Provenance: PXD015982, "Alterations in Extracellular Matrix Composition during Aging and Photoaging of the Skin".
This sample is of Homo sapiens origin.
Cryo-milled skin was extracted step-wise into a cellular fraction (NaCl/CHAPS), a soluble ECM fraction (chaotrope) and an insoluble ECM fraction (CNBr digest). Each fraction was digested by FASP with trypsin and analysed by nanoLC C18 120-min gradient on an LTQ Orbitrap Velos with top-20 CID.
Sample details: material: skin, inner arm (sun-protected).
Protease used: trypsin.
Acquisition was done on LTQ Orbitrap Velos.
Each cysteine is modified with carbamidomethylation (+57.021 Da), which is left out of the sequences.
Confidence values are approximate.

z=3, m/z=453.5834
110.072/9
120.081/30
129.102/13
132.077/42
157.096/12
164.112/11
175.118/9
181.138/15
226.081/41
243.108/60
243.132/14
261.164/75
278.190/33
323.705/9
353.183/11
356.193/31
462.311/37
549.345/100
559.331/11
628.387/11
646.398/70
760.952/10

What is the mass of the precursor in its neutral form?
1357.728 Da, i.e. (m/z − 1.00728) × 3.

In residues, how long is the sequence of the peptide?
Residues: 12.

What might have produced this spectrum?
1. NQLEEVPSALPR[+6.0201] [confident]

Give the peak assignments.
181.138 = y1; 278.190 = y2; 462.311 = y4; 549.345 = y5; 646.398 = y6; 323.705 = y6^2; 243.108 = b2; 356.193 = b3; 164.112 = y1-17; 261.164 = y2-17; 628.387 = y6-18; 226.081 = b2-17; 243.132 = int. LE

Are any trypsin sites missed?
None were missed.

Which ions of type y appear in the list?
y1, y2, y4, y5 and y6.

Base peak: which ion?
m/z 549.345 corresponds to y5, i.e. the last 5 residues (SALPR), charge 1+.

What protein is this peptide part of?
Prolargin (PRELP, P51888), residues 160 to 171.